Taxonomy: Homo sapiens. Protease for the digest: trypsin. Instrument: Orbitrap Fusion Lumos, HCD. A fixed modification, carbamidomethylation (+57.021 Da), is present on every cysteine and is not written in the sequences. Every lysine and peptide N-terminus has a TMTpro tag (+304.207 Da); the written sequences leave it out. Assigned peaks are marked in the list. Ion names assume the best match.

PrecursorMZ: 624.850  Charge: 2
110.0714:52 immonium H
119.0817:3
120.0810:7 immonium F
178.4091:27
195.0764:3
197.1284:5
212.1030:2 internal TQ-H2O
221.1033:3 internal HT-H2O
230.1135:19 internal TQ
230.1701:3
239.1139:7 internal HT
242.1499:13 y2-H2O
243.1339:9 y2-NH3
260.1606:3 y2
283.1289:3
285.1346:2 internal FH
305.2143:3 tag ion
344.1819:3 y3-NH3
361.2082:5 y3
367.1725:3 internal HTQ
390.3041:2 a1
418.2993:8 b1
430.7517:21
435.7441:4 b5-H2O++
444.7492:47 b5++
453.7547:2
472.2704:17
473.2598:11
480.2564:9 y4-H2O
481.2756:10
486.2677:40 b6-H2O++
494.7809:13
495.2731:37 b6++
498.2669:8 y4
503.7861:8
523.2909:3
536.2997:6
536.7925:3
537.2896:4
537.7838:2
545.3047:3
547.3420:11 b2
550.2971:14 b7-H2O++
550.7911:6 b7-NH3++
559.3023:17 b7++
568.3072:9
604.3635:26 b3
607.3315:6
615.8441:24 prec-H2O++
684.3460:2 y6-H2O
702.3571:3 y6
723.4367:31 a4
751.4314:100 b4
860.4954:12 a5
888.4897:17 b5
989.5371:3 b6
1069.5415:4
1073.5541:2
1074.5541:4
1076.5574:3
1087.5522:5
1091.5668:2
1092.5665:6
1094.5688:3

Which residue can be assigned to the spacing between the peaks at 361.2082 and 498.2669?
Gap of 137.0587 observed, consistent with residue mass 137.0589 for histidine (H).

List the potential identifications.
LEGFHTQI, 99%

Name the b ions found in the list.
b1, b2, b3, b4, b5, b6 and b7.